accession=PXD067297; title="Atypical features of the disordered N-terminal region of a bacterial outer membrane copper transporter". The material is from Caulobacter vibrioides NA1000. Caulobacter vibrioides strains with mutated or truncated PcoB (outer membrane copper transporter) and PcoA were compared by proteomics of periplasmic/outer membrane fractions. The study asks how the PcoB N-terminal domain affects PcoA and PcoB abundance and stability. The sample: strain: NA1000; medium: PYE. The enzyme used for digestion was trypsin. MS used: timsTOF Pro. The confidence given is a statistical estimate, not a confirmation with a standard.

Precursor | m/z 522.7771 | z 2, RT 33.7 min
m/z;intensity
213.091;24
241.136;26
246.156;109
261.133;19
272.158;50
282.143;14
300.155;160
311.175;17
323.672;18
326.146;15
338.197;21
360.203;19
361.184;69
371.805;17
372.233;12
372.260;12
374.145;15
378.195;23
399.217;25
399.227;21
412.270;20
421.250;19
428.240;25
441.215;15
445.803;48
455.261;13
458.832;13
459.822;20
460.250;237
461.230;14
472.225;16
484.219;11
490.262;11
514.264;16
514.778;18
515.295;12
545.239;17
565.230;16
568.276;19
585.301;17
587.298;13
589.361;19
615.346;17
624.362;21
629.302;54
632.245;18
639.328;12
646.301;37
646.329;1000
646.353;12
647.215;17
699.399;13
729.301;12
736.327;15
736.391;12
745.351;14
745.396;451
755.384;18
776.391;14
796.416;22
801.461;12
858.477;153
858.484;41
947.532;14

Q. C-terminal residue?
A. It is arginine (R).

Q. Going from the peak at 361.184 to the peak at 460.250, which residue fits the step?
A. That is a gap of 99.066, so it matches valine (V) (residue mass 99.068).

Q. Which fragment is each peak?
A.
y2+ 246.156
a3+ 272.158
b3-H2O+ 282.143
b3+ 300.155
y5++ 323.672
y3+ 361.184
b4+ 399.227
y4+ 460.250
parent-NH3++ 514.264
b5+ 585.301
y5-NH3+ 629.302
y5+ 646.329
y6+ 745.396
y7+ 858.484

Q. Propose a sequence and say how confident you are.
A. GEIVWVDAR
Estimated confidence: very high, 99%
Not ruled out: -

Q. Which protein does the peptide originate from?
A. 16S rRNA m(2)G 1207 methyltransferase RsmC (CCNA_01914, A0A0H3C929), residues 213 to 221.

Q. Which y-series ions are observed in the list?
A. y2, y3, y4, y5, y6 and y7.